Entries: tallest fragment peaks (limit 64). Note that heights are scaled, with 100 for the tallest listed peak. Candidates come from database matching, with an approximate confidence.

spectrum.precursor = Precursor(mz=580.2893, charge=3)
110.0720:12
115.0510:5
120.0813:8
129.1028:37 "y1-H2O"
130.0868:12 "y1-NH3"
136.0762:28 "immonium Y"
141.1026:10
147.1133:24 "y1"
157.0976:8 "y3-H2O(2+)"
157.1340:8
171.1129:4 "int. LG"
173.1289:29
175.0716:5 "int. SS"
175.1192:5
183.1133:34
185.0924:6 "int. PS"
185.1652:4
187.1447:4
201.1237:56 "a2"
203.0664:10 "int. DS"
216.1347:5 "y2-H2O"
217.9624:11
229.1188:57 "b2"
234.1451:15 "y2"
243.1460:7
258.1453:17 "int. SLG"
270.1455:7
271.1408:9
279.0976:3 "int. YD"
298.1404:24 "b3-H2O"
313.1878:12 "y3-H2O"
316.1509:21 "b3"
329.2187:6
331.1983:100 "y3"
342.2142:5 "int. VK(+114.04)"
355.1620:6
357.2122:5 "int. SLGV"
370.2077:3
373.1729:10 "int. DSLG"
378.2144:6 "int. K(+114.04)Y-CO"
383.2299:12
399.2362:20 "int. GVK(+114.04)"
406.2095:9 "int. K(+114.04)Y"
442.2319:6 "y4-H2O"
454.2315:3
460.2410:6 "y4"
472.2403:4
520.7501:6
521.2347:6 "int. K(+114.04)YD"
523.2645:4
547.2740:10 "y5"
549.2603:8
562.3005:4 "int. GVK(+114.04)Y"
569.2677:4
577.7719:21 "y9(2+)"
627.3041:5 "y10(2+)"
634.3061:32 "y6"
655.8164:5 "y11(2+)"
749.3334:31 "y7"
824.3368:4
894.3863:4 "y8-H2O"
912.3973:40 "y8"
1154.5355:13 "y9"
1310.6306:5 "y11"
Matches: {"LDSLGVK(+114.04)YDSSEPSK": 0.99}
PTMs: a diglycine remnant of ubiquitin on K7
Elemental formula: C74H119N19O29
Monoisotopic mass: 1737.8421 Da
Backbone bonds with an ion: 13 of 14
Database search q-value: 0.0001
From protein: Sacsin (SACS, Q9NZJ4)
Location: 4136-4150
Organism: Homo sapiens
Observed mass: 1737.846 Da
Order not fixed by the main ion series: L1-D2

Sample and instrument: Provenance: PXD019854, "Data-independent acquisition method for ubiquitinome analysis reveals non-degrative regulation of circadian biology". Derived from Homo sapiens. Protease used: trypsin. Tandem mass spectra were obtained on Q Exactive by means of HCD fragmentation.